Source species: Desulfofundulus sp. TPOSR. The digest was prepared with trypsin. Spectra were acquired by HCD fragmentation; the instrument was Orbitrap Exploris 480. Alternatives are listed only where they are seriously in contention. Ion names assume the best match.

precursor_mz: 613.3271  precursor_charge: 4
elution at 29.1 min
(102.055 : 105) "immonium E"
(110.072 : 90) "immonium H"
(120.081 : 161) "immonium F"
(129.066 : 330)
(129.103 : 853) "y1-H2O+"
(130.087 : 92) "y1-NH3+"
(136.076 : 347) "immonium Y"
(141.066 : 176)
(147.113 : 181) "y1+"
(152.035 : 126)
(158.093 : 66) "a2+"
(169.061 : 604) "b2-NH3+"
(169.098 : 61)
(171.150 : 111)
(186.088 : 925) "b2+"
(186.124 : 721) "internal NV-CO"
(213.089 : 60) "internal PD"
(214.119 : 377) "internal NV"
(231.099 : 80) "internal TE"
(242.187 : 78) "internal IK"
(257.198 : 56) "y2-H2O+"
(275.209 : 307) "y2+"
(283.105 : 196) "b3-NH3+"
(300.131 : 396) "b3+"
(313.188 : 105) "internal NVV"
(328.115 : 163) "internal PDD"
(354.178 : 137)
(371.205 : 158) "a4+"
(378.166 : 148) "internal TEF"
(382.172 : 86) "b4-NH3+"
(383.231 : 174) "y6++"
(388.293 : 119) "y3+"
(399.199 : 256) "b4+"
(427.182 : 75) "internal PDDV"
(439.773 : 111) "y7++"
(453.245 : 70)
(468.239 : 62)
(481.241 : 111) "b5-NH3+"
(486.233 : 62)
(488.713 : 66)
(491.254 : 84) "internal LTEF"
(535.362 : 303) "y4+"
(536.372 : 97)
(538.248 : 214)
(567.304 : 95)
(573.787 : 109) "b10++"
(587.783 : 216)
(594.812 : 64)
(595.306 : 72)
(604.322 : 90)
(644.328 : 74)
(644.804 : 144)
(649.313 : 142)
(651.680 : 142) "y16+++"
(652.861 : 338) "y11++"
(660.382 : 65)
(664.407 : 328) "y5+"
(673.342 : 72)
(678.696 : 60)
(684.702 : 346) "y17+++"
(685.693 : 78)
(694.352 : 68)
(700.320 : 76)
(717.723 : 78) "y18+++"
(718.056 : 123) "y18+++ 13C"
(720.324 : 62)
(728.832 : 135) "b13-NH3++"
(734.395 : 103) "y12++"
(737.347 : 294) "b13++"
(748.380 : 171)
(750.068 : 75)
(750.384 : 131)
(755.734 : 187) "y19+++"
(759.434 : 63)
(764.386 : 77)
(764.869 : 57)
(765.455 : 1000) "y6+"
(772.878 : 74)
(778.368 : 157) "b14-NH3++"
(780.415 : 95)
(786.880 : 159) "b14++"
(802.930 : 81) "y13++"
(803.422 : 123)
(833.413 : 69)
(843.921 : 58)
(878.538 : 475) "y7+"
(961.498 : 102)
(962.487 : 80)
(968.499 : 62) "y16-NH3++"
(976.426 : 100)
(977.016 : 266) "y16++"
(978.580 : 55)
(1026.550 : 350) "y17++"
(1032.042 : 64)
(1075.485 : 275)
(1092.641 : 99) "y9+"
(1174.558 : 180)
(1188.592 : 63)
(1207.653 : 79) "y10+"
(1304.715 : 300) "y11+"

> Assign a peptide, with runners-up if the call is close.
GQNVVGYKHYPDDVLTEFIKK - very strong

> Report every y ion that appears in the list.
y1, y2, y3, y4, y5, y6, y7, y9, y10, y11, y12, y13, y16, y17, y18 and y19.